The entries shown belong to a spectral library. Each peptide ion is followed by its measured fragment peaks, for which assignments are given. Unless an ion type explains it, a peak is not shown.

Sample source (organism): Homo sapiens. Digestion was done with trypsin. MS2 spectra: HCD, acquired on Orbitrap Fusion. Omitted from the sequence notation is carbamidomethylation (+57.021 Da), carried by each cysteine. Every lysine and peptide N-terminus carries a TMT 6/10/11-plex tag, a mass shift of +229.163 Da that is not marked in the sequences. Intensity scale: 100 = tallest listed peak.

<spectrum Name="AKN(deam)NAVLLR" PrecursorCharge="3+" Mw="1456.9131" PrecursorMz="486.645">
<mass>387.250 685.436 175.119 529.324 585.867 230.170 479.790 288.203 642.406 444.273 800.464 271.177 329.736 158.092 480.640 384.261 571.394 668.410 579.364 285.156</mass>
<intensity>100 65 29 28 27 18 18 14 8 8 6 6 4 4 4 4 4 4 3 3</intensity>
<annotation>"b3²⁺" "y6" "y1" "b6²⁺" "b7²⁺" "intact tag" "b5²⁺" "y2" "b8²⁺" "b4²⁺" "y7" "y2-NH3" "b2²⁺" "y1-NH3" "parent-H2O³⁺" "y3-NH3" "y5" "y6-NH3" "y8²⁺" "int NAV"</annotation>
</spectrum>
Estimated confidence: 99%